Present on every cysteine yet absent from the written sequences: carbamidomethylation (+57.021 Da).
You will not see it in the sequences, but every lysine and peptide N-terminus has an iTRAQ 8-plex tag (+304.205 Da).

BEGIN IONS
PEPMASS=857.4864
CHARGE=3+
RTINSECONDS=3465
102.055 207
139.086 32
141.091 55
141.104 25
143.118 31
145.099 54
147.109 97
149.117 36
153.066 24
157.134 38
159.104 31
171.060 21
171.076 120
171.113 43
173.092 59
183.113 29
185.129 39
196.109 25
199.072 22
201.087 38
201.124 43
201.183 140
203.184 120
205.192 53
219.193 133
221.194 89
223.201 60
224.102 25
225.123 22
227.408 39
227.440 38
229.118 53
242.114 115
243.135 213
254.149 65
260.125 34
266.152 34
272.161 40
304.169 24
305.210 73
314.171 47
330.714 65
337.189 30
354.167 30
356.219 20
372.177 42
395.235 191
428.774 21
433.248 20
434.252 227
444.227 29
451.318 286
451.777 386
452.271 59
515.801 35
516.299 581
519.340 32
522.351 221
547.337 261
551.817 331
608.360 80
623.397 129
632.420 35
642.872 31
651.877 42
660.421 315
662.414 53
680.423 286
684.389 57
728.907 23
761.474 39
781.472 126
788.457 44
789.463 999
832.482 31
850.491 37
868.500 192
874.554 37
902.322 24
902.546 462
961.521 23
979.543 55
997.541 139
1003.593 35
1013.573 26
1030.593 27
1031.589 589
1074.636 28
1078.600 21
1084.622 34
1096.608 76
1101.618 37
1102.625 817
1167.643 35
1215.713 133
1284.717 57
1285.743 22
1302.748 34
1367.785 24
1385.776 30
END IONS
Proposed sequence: ELLELEALSTAVESTGTAK
Posterior probability: 99%
Share of listed intensity explained: 67% | Cleavages seen: 18 of 18 | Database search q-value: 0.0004 | Source protein: Major vault protein (MVP, A0A452DVK6) | Species: Capra hircus | Neutral mass: 2569.437 Da
Matched peaks: 102.055 is imm(E), 143.118 is internal AV-CO, 157.134 is internal AL-CO, 171.113 is internal AV, 173.092 is internal TA, 183.113 is internal LS-H2O, 185.129 is internal AL, 201.087 is internal EA, 201.124 is internal LS, 225.123 is internal LE-H2O, 229.118 is internal VE, 242.114 is internal STA-H2O, 243.135 is internal LE, 254.149 is internal ALS-H2O, 260.125 is internal STA, 272.161 is internal ALS, 305.210 is tag ion, 314.171 is internal LEA, 354.167 is internal ELE-H2O, 356.219 is internal LLE, 372.177 is internal ELE, 434.252 is b1, 451.318 is y1, 519.340 is a2, 522.351 is y2, 547.337 is b2, 623.397 is y3, 632.420 is a3, 660.421 is b3, 662.414 is y4-H2O, 680.423 is y4, 781.472 is y5, 789.463 is b4, 850.491 is y6-H2O, 868.500 is y6, 874.554 is a5, 902.546 is b5, 979.543 is y7-H2O, 997.541 is y7, 1003.593 is a6, 1013.573 is b6-H2O, 1031.589 is b6, 1074.636 is a7, 1078.600 is y8-H2O, 1084.622 is b7-H2O, 1096.608 is y8, 1102.625 is b7, 1167.643 is y9, 1215.713 is b8, 1284.717 is b9-H2O, 1302.748 is b9, 1385.776 is b10-H2O

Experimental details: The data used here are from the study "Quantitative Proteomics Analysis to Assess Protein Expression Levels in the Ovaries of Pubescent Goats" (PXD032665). This sample is of Capra hircus origin. Recorded for this sample: strain: Anhui white goat; material: ovary; itraq mix: prepubertal and pubertal ovaries. Protease for the digest: trypsin. Instrument = Q Exactive HF.